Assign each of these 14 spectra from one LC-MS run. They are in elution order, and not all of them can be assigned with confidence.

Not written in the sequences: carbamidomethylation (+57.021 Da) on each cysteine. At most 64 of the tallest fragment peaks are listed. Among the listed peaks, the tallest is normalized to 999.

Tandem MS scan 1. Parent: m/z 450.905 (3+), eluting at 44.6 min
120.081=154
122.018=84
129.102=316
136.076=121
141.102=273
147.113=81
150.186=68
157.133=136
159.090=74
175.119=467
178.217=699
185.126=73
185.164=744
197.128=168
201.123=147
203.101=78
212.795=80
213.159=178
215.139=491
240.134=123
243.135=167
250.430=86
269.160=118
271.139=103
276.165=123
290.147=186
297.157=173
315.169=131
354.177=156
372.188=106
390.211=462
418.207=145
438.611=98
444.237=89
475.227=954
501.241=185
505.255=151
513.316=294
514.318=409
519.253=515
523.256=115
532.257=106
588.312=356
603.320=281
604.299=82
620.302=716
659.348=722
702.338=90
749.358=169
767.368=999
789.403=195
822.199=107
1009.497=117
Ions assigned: immonium F = 120.081, y1 = 175.119, a2 = 185.164, b2 = 213.159, y2 = 276.165, y3 = 390.211, y4-18 = 501.241, y7^2+ = 505.255, y4 = 519.253, y5 = 620.302, y6-18 = 749.358, y6 = 767.368, y7 = 1009.497
Peptide matches: {"VIEK(gg)FTENTR": 0.99}
Modifications: a diglycine remnant of ubiquitin on K4

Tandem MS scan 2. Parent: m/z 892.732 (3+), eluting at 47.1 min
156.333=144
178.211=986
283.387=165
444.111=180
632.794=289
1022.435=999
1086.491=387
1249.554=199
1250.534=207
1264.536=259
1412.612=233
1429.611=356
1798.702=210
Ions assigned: y11^2+ = 632.794, y10 = 1022.435, b10 = 1086.491, b11 = 1249.554, b12 = 1412.612
Peptide matches: {"AIAHYEQSADYYK(gg)GEESNSSANK": 0.60}

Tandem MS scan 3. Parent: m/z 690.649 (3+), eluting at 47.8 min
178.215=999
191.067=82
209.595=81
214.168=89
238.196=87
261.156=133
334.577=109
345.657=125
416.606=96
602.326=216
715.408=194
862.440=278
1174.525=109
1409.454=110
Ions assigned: y2 = 261.156, y5 = 602.326, y6 = 715.408, y7 = 862.440
Peptide matches: {"MSM(ox)K(gg)EVDEQM(ox)LNVQNK": 0.40, "M(ox)SMK(gg)EVDEQM(ox)LNVQNK": 0.35, "M(ox)SM(ox)K(gg)EVDEQMLNVQNK": 0.10}

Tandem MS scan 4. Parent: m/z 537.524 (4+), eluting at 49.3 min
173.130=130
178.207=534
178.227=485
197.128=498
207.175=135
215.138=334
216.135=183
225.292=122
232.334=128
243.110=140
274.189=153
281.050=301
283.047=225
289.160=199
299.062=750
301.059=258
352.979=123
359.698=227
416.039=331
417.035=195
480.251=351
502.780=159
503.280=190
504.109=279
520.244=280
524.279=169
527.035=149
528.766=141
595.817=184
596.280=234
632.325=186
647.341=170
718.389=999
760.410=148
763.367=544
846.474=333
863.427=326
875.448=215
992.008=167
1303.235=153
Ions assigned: a2 = 215.138, y2 = 274.189, y6^2+ = 359.698, y9^2+ = 502.780, y9^2+ iso1 = 503.280, y11^2+ = 595.817, y6 = 718.389, y7 = 846.474
Peptide matches: {"EIENQK(gg)TDAASKPFAEVR": 0.85}
Modifications: a diglycine remnant of ubiquitin on K6

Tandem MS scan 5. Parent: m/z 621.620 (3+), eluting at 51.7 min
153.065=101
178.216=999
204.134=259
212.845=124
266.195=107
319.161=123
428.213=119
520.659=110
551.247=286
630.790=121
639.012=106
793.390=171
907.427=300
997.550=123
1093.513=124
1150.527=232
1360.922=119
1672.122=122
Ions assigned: y2 = 204.134, y3 = 319.161, y5 = 551.247, y10-18^2+ = 630.790, y6 = 793.390, y7 = 907.427, y8 = 1093.513, y9 = 1150.527
Peptide matches: {"NQDNLQGWNK(gg)TMDGK": 0.99}
Modifications: a diglycine remnant of ubiquitin on K10

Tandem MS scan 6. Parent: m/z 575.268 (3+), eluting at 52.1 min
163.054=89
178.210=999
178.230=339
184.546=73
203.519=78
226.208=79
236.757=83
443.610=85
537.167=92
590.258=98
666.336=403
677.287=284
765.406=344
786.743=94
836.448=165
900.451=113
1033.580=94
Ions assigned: y5 = 590.258, y6 = 677.287, b8 = 900.451
Peptide matches: {"GK(gg)VSEGLDFSDDNAR": 0.60}

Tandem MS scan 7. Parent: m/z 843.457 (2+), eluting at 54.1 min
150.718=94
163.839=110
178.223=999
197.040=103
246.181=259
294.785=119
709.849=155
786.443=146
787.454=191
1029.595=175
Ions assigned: y2 = 246.181, y7 = 787.454, y8 = 1029.595
Peptide matches: {"GITEQQK(gg)EGLEIVK": 0.60}

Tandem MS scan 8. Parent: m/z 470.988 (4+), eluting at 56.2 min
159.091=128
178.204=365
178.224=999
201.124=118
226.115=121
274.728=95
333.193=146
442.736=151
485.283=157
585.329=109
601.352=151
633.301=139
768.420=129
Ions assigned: immonium W = 159.091, y2 = 333.193, b4 = 485.283, y5 = 633.301
Peptide matches: {"KGWLTK(gg)QYEDGQWK": 0.45, "K(gg)GWLTKQYEDGQWK": 0.15}

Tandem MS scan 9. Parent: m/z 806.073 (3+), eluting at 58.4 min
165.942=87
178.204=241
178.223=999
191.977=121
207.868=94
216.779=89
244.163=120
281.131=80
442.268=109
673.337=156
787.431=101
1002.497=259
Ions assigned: y2 = 244.163, y4 = 442.268, y6 = 673.337, y9 = 1002.497
Peptide matches: {"KLQELSSK(gg)ADEASELACPTPK": 0.35, "K(gg)LQELSSKADEASELACPTPK": 0.25}

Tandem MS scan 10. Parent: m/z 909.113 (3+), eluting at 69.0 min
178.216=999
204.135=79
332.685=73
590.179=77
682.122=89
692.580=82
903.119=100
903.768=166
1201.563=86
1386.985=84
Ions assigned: y2 = 204.135, precursor-18^3+ = 903.119, y10 = 1201.563
Peptide matches: {"QVVEAEK(gg)VVESPDFSKDEDYLGK": 0.45, "QVVEAEKVVESPDFSK(gg)DEDYLGK": 0.15}

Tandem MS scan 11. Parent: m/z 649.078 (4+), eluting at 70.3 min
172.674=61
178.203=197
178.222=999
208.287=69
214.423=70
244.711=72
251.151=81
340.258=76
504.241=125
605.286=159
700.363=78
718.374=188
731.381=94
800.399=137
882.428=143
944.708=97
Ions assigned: b2 = 251.151, y5 = 504.241, y6 = 605.286, y7-18 = 700.363, y7 = 718.374, b13^2+ = 800.399
Peptide matches: {"HIVK(gg)TVDFTQDSNYLLTGGQDK": 0.60}

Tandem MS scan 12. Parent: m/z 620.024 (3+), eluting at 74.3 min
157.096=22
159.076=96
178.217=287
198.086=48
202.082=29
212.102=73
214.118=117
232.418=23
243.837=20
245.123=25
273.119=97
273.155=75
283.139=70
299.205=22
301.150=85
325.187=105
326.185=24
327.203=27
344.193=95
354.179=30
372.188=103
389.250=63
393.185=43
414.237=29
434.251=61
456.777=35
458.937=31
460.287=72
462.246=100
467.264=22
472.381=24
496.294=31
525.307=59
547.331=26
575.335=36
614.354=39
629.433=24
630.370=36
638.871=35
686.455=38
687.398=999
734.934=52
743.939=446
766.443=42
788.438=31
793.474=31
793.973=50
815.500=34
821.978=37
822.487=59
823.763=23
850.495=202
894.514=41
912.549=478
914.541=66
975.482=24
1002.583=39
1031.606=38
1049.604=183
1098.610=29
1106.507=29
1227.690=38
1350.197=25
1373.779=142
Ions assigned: a2 = 344.193, b2-18 = 354.179, b2 = 372.188, b3-18 = 467.264, y12^3+ = 496.294, b8-17^2+ = 547.331, precursor-17^3+ = 614.354, y11^2+ = 687.398, y12-18^2+ = 734.934, y12^2+ = 743.939, y10-18 = 1227.690, y11 = 1373.779
Peptide matches: {"K(gg)EIKQLKQVIETMR": 0.35}

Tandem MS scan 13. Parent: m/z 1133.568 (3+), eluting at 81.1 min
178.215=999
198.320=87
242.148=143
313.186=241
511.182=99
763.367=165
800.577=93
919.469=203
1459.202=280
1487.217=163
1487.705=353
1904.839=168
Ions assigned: b3 = 242.148, b4 = 313.186, y7 = 763.367, y9 = 919.469, y27^2+ = 1487.217
Peptide matches: {"IAGAIGPCVSLNVK(gg)GPCVSENELGVGGTSQWK": 0.60}

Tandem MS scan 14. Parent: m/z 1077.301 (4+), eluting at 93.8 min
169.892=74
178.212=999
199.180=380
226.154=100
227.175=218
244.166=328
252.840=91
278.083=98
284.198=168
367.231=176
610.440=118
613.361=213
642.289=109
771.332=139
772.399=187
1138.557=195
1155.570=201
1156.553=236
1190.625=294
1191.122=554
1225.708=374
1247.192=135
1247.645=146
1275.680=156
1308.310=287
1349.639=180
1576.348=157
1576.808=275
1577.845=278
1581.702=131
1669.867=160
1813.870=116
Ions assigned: a2 = 199.180, y2-18 = 226.154, b2 = 227.175, y2 = 244.166, b3 = 284.198, b4-18 = 367.231, y12^2+ = 613.361, PTEEQW internal = 771.332, PSMTK(gg)L internal = 772.399, b10-17 = 1138.557, b10 = 1155.570, y21^2+ = 1190.625, y21^2+ iso1 = 1191.122, y12 = 1225.708, b15 = 1813.870
Peptide matches: {"LLGTPTEEQWPSMTK(gg)LPDYKPYPMYPATTSLVNVVPK": 0.35, "LLGTPTEEQWPSMTKLPDYK(gg)PYPMYPATTSLVNVVPK": 0.25}

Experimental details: Taxon: Homo sapiens. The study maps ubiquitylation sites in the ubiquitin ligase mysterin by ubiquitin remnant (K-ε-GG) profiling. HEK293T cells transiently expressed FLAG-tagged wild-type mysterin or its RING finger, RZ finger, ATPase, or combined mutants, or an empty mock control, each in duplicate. Digestion: trypsin. The fragmentation method was HCD, and the measurements were made on Orbitrap Fusion Lumos.